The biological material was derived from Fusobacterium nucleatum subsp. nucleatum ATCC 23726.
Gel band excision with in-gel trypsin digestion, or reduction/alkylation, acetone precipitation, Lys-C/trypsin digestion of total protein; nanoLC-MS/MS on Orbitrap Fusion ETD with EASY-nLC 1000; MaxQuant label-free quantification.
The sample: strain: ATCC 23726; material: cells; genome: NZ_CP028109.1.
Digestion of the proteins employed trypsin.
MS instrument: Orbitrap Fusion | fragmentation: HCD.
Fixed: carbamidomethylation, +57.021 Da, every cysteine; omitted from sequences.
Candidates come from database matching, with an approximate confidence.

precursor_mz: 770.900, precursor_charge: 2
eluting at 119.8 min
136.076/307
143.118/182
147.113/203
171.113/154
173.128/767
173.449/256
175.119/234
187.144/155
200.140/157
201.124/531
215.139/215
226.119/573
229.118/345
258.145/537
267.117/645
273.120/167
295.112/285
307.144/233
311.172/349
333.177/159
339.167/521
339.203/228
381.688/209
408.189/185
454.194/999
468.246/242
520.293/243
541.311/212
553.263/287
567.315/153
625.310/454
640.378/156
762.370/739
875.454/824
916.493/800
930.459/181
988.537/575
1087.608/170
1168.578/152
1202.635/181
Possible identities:
- [-17.0265]-QNIDVILHYTWR: 0.99
Calculated monoisotopic mass: 1539.7834 Da | Cleavages seen: 7 of 11 | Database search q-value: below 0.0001 | Order not shown by the fragments: Q1-I3, Y9-W11
Fragment matches:
* 136.076 = imm Y
* 175.119 = y1
* 201.124 = internal ID-CO
* 229.118 = internal ID
* 311.172 = a3
* 339.167 = b3
* 454.194 = b4
* 553.263 = b5
* 625.310 = y4
* 762.370 = y5
* 875.454 = y6
* 916.493 = b8
* 988.537 = y7
* 1087.608 = y8
* 1202.635 = y9